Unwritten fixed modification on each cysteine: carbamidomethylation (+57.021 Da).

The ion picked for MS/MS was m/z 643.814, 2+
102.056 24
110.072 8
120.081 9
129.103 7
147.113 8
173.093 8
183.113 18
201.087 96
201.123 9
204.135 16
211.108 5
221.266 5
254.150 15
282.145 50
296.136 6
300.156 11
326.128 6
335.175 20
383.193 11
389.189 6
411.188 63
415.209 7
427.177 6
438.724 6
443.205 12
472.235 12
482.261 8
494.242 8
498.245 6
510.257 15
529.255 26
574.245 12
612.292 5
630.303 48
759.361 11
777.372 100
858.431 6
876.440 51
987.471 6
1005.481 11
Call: [Gln->pyro-Glu]-QVAEVFTGHMGK
Confidence in the match: confident, 99%
Modified residues: cyclisation to pyroglutamate on the N-terminus
Chemical formula: C57H87N15O17S
Theoretical neutral mass: 1285.6125 Da
Taxon: Homo sapiens
Neutral mass: 1285.613 Da
Order not fixed by the main ion series: Q1-V2
Fragment ions: imm(E) = 102.06; imm(H) = 110.07; imm(F) = 120.08; y1-H2O+ = 129.10; y1+ = 147.11; int(AE-CO) = 173.09; a2+ = 183.11; int(AE) = 201.09; y2+ = 204.14; b2+ = 211.11; a3+ = 254.15; b3+ = 282.15; int(TGH) = 296.14; int(VAE) = 300.16; int(GHM) = 326.13; y3+ = 335.18; a4+ = 383.19; y7++ = 389.19; b4+ = 411.19; int(TGHM) = 427.18; y8++ = 438.72; int(FTGH) = 443.21; y4+ = 472.24; a5+ = 482.26; y9-H2O++ = 494.24; b5+ = 510.26; y5+ = 529.26; y6-H2O+ = 612.29; y6+ = 630.30; y7-H2O+ = 759.36; y7+ = 777.37; y8-H2O+ = 858.43; y8+ = 876.44; y9-H2O+ = 987.47; y9+ = 1005.48

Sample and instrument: The sample originates from Homo sapiens. Conditions of this sample: material: kidney tissue; method: LC-MS/MS, Q Exactive HF. Fragmentation was carried out by HCD.